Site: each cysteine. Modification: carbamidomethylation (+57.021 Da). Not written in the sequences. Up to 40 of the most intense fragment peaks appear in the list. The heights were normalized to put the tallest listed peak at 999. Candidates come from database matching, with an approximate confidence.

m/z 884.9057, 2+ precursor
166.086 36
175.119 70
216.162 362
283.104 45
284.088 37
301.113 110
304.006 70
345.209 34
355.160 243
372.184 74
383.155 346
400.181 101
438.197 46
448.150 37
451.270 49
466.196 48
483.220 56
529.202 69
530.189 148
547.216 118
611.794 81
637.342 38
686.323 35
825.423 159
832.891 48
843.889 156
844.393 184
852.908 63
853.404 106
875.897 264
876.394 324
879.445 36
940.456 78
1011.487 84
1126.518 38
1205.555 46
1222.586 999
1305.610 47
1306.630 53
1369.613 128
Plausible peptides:
1) QGDVM(+15.99)PNADSTWYLR (confident)
Modifications: oxidation on M5; Formula: C76H113N21O26S; Explained intensity: 69%; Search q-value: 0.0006; Residues the ladder does not order: Q1-D3, P6-N7, S10-T11, Y13-L14
Identified fragments: 175.119 is y1, 451.270 is y3, 637.342 is y4, 825.423 is y6, 940.456 is y7, 1011.487 is y8, 1222.586 is y10, 611.794 is y10 2+, 1369.613 is y11, 301.113 is b3, 400.181 is b4, 547.216 is b5, 1205.555 is y10-NH3, 1305.610 is y11-CH4SO, 283.104 is b3-H2O, 284.088 is b3-NH3, 383.155 is b4-NH3, 483.220 is b5-CH4SO, 529.202 is b5-H2O, 530.189 is b5-NH3, 372.184 is a4, 875.897 is parent-H2O 2+, 876.394 is parent-NH3 2+

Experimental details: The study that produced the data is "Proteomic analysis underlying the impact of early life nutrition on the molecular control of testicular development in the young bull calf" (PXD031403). The analysed material came from Bos taurus. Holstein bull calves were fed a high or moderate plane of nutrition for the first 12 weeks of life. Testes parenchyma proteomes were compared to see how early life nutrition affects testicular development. Sample details: material: testes parenchyma. The peptides come from proteins digested with trypsin. Instrument: Q Exactive (fragmentation by HCD).